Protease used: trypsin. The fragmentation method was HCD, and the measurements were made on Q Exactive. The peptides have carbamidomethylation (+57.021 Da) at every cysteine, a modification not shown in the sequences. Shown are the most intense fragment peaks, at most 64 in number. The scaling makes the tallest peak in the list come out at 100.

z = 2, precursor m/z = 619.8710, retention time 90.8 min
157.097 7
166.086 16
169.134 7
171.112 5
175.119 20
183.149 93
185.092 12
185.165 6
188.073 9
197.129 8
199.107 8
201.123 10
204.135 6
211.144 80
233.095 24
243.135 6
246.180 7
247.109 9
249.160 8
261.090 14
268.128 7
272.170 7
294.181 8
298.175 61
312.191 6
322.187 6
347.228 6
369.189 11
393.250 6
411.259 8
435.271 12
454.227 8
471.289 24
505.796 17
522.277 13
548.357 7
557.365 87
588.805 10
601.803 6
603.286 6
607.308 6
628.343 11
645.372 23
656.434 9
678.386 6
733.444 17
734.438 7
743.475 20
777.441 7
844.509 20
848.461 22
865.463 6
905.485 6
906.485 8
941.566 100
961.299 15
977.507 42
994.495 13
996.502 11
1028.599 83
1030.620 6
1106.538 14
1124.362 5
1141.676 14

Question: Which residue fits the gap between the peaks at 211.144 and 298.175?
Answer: With a residue mass of 87.032, serine (S) matches the gap of 87.031.

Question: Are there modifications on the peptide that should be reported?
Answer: No.

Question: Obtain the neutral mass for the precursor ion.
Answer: Using (m/z − 1.00728) × 2, the mass is 1237.727 Da.

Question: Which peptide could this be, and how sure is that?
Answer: {"PLSPTSVPLTVK": "almost certain"}

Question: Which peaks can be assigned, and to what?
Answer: 941.566 y9 | 183.149 a2 | 557.365 y5 | 1028.599 y10 | 211.144 b2 | 298.175 b3 | 471.289 y9++ | 844.509 y8 | 743.475 y7 | 505.796 y10-H2O++ | 1141.676 y11 | 185.092 SP internal | 201.123 LS internal | 656.434 y6 | 294.181 PLT-H2O internal | 411.259 VPLT internal | 199.107 PT internal | 197.129 VP internal | 246.180 y2 | 157.097 SP-CO internal | 169.134 VP-CO internal | 312.191 PLT internal | 347.228 y3 | 171.112 PT-CO internal

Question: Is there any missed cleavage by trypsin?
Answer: Missed cleavages: none.

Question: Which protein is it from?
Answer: 4Fe-4S Mo/W bis-MGD-type domain-containing protein (aq_116, O66518), residues 2 to 13.

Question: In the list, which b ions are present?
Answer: b2 and b3.